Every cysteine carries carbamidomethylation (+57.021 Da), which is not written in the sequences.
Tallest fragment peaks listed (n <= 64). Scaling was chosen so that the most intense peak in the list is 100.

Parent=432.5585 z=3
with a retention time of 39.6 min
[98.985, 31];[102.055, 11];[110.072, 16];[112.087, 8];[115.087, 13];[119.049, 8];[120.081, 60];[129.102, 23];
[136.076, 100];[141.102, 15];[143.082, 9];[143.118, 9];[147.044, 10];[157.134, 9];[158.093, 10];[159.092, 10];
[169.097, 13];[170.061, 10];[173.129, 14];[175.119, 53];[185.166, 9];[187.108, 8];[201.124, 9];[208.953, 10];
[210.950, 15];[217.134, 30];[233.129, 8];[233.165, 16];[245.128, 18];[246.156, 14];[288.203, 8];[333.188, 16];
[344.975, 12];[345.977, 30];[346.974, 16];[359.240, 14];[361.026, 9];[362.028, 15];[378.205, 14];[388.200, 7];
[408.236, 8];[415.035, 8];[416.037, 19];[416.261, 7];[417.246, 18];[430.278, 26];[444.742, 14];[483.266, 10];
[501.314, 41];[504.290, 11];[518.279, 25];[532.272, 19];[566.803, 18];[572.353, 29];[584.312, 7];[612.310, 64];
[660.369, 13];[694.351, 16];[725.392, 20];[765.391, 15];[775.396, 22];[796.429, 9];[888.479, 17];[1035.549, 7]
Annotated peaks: 175.119 = y1 +R, 417.246 = y3 +LE, 532.272 = y4 +D, 660.369 = y5 +K, 775.396 = y6 +D, 388.200 = y6^2+, 888.479 = y7 +L, 444.742 = y7^2+, 1035.549 = y8 +F, 518.279 = y8^2+, 566.803 = y9^2+ +P, 378.205 = y9^3+, 158.093 = y1-NH3, 233.129 = a2, 102.055 = Imm-E, 112.087 = Imm-R-NH3, 120.081 = Imm-F, 136.076 = Imm-Y
Suggested sequence: YPFLDKDLER (prob. 0.99)
Modified residues: none
Calculated mass: 1294.6558 Da
Bonds covered: 8 of 9
Probably co-isolated: RPSAAELAAALAR (3+), giving 246.156 = y2, 359.240 = y3, 430.278 = y4, 483.266 = b5, 501.314 = y5, 572.353 = y6, 612.310 = b6, 725.392 = b7, 796.429 = b8

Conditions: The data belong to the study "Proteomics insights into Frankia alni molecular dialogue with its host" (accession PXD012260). The sample is from Frankia alni ACN14a. Sample conditions: strain: ACN14a. Digestion enzyme: trypsin. MS instrument: Q Exactive.